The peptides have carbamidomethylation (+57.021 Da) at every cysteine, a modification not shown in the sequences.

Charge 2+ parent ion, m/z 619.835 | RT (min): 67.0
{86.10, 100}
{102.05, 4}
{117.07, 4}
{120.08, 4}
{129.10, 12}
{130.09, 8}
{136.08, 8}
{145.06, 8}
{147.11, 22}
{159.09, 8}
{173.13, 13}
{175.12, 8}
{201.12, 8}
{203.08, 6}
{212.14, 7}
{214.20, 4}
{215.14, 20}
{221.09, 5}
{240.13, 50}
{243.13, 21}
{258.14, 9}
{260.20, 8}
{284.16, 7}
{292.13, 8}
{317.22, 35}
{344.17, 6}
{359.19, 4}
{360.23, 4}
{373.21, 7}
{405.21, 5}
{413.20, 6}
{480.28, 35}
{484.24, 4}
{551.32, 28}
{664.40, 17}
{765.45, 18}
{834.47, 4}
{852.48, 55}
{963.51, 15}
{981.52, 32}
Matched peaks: 147.11 (y1); 260.20 (y2); 317.22 (y3); 480.28 (y4); 551.32 (y5); 664.40 (y6); 765.45 (y7); 852.48 (y8); 981.52 (y9); 145.06 (b2); 258.14 (b3); 129.10 (y1-H2O); 130.09 (y1-NH3); 834.47 (y8-H2O); 963.51 (y9-H2O); 240.13 (b3-H2O); 117.07 (a2); 173.13 (internal SL-CO); 201.12 (internal SL); 215.14 (internal TL); 221.09 (internal YG); 243.13 (internal LE); 292.13 (internal AYG); 373.21 (internal STLA); 405.21 (internal LAYG); 86.10 (Imm-L/I); 102.05 (Imm-E); 136.08 (Imm-Y)
Matches:
1) GSLESTLAYGLK (almost certain, 99%)
Modifications: none; Formula: C55H91N13O19; Cleavages seen: 10 of 11; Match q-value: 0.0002; Taxon: Mus musculus; Neutral mass: 1237.655 Da

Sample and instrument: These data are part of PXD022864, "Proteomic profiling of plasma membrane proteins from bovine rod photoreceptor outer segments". Organisms in this study: Bos taurus and Mus musculus. Recorded for this sample: material: retina serial section; section number: 2. Proteins were proteolysed with trypsin. The fragmentation method was HCD, and the measurements were made on Q Exactive HF.